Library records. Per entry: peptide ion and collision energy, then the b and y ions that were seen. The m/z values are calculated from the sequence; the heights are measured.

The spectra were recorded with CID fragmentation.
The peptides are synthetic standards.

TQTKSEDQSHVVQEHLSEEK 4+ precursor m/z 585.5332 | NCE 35
230.114  140 [b2];
276.155  230 [y2];
331.161  30 [b3];
371.690  50 [y6²⁺];
395.682  10 [b7²⁺];
445.561  50 [y11³⁺];
459.256  20 [b4];
459.712  10 [b8²⁺];
474.572  50 [y12³⁺];
492.230  170 [y4];
500.241  20 [y8²⁺];
503.228  20 [b9²⁺];
517.258  120 [y13³⁺];
533.253  10 [b14³⁺];
546.288  20 [b5];
549.775  150 [y9²⁺];
555.601  110 [y14³⁺];
571.757  280 [b10²⁺];
578.940  180 [b15³⁺];
598.615  20 [y15³⁺];
599.309  100 [y10²⁺];
605.314  150 [y5];
616.634  110 [b16³⁺];
621.291  80 [b11²⁺];
627.626  170 [y16³⁺];
645.645  100 [b17³⁺];
667.839  90 [y11²⁺];
670.826  230 [b12²⁺];
675.331  30 [b6];
688.659  1000 [b18³⁺];
704.006  700 [y18³⁺];
711.355  90 [y12²⁺];
731.673  410 [b19³⁺];
734.855  70 [b13²⁺];
742.373  60 [y6];
775.384  30 [y13²⁺];
790.358  190 [b7];
799.376  140 [b14²⁺];
832.897  50 [y14²⁺];
867.906  130 [b15²⁺];
871.416  40 [y7];
897.419  30 [y15²⁺];
918.416  80 [b8];
924.448  30 [b16²⁺];
940.935  250 [y16²⁺];
999.474  40 [y8];
1005.448  20 [b9];
1098.543  40 [y9];
1197.611  10 [y10]

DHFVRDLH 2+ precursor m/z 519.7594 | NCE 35
156.077  90 [y1];
250.119  30 [b4²⁺];
253.093  180 [b2];
269.161  160 [y2];
320.182  10 [y5²⁺];
328.169  30 [b5²⁺];
384.188  80 [y3];
385.683  70 [b6²⁺];
393.716  50 [y6²⁺];
400.162  120 [b3];
442.225  210 [b7²⁺];
462.246  1000 [y7²⁺];
499.230  90 [b4];
540.289  40 [y4];
639.357  150 [y5];
655.331  130 [b5];
770.358  420 [b6];
786.426  310 [y6];
883.442  220 [b7]

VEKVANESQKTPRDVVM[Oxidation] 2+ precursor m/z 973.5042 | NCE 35
357.213  20 [b3];
456.282  120 [b4];
527.319  50 [b5];
635.318  30 [y5];
641.362  40 [b6];
732.371  530 [y6];
734.399  80 [b13²⁺];
745.867  80 [y13²⁺];
770.404  160 [b7];
791.913  300 [b14²⁺];
795.401  140 [y14²⁺];
833.419  470 [y7];
841.447  310 [b15²⁺];
857.436  50 [b8];
859.449  380 [y15²⁺];
890.981  1000 [b16²⁺];
923.970  100 [y16²⁺];
961.514  80 [y8];
985.495  70 [b9];
1089.572  50 [y9];
1113.590  360 [b10];
1176.604  210 [y10];
1214.638  230 [b11];
1305.647  80 [y11];
1419.690  120 [y12];
1490.727  150 [y13];
1582.818  20 [b14];
1589.795  20 [y14]

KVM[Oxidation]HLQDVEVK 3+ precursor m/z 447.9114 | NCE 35
147.113  70 [y1];
228.171  100 [b2];
246.181  850 [y2];
256.636  20 [b4²⁺];
313.178  50 [b5²⁺];
359.193  10 [y6²⁺];
375.206  40 [b3];
377.207  90 [b6²⁺];
415.735  240 [y7²⁺];
434.721  230 [b7²⁺];
474.292  90 [y4];
484.264  230 [y8²⁺];
512.265  220 [b4];
548.776  1000 [b9²⁺];
557.782  110 [y9²⁺];
589.319  240 [y5];
598.311  170 [b10²⁺];
607.316  380 [y10²⁺];
625.349  50 [b5];
717.378  140 [y6];
753.408  30 [b6];
830.462  20 [y7];
868.435  20 [b7];
967.521  20 [y8]

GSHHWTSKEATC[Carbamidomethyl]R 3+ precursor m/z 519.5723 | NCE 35
175.119  47 [y1];
282.120  116 [b3];
335.150  23 [y2];
353.656  23 [b6²⁺];
382.690  116 [y6²⁺];
397.172  35 [b7²⁺];
419.179  93 [b4];
426.206  267 [y7²⁺];
436.197  151 [y3];
461.220  326 [b8²⁺];
476.729  209 [y8²⁺];
507.234  721 [y4];
561.260  105 [b10²⁺];
569.769  244 [y9²⁺];
605.258  140 [b5];
611.784  81 [b11²⁺];
636.277  593 [y5];
638.299  1000 [y10²⁺];
706.306  151 [b6];
706.828  186 [y11²⁺];
750.344  23 [y12²⁺];
764.372  47 [y6];
793.338  128 [b7];
851.404  23 [y7];
921.433  35 [b8];
952.452  12 [y8]

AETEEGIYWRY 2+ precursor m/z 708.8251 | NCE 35
302.135  30 [b3];
338.182  250 [y2];
431.177  40 [b4];
524.262  460 [y3];
560.220  130 [b5];
608.785  200 [y9²⁺];
617.241  70 [b6];
618.288  490 [b10²⁺];
673.307  10 [y10²⁺];
687.325  1000 [y4];
730.325  230 [b7];
800.409  90 [y5];
857.430  430 [y6];
893.389  170 [b8];
986.473  210 [y7];
1079.468  200 [b9];
1115.516  70 [y8];
1216.563  110 [y9];
1235.569  40 [b10]

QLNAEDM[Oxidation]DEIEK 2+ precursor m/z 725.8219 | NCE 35
242.150  91 [b2];
276.155  182 [y2];
389.239  182 [y3];
518.282  136 [y4];
548.229  91 [y9²⁺];
556.273  45 [b5];
605.251  273 [y10²⁺];
633.309  182 [y5];
671.299  91 [b6];
780.344  273 [y6];
895.371  1000 [y7];
1024.414  727 [y8];
1095.451  364 [y9];
1175.489  45 [b10];
1209.494  409 [y10];
1304.531  45 [b11]

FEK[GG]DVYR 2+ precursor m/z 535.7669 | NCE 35
175.119  70 [y1];
277.118  220 [b2];
338.182  270 [y2];
397.711  430 [y5²⁺];
437.251  330 [y3];
462.233  110 [y6²⁺];
519.256  320 [b3];
552.278  630 [y4];
634.283  130 [b4];
733.352  100 [b5];
794.416  1000 [y5];
896.415  80 [b6];
923.458  70 [y6]